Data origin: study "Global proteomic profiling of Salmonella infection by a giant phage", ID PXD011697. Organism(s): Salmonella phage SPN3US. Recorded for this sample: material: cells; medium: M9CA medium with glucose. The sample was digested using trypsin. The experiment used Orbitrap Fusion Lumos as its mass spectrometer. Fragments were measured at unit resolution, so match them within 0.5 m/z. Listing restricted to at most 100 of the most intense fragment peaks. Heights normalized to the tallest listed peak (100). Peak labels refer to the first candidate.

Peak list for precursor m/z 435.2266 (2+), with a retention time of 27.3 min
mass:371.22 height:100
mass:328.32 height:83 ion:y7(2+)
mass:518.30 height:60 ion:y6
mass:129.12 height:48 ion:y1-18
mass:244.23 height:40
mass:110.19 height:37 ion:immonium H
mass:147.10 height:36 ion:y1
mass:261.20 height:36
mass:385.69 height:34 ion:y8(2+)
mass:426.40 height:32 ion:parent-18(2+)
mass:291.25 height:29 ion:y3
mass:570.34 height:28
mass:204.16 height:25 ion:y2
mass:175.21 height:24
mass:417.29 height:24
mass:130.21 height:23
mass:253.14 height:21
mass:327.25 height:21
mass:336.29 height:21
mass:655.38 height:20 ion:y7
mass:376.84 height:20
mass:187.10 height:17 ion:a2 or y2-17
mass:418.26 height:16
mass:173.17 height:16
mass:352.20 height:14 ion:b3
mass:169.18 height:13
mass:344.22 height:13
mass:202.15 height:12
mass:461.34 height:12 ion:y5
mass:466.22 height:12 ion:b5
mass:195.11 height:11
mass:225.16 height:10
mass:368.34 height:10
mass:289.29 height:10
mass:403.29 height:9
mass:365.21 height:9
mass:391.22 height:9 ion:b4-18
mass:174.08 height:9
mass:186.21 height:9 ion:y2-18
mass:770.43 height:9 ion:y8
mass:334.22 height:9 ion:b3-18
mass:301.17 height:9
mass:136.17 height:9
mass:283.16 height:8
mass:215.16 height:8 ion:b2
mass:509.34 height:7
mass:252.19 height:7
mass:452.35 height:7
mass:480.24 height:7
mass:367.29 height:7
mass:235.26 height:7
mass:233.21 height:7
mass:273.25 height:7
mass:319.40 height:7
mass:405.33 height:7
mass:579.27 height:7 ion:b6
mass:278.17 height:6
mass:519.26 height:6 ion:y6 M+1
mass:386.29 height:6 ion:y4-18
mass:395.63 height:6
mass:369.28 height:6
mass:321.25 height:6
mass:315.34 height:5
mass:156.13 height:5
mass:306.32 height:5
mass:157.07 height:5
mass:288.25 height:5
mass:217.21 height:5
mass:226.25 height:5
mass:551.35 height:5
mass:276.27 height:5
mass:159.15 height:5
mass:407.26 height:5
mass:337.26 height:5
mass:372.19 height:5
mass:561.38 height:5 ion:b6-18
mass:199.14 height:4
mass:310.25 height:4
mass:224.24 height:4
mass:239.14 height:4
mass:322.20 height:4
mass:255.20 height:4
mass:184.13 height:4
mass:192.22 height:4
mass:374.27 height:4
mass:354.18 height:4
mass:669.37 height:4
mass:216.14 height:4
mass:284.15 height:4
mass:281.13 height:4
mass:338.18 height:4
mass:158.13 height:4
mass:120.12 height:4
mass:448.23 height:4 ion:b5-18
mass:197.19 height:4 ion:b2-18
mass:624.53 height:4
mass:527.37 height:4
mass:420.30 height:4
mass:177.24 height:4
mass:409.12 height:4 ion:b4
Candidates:
  VDHGGISGK - 99%
Modified residues: none
Elemental formula: C36H60N12O13
Explained intensity: 41%
Backbone bonds with an ion: 8 of 8
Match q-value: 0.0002
Residues whose order the peaks leave open: none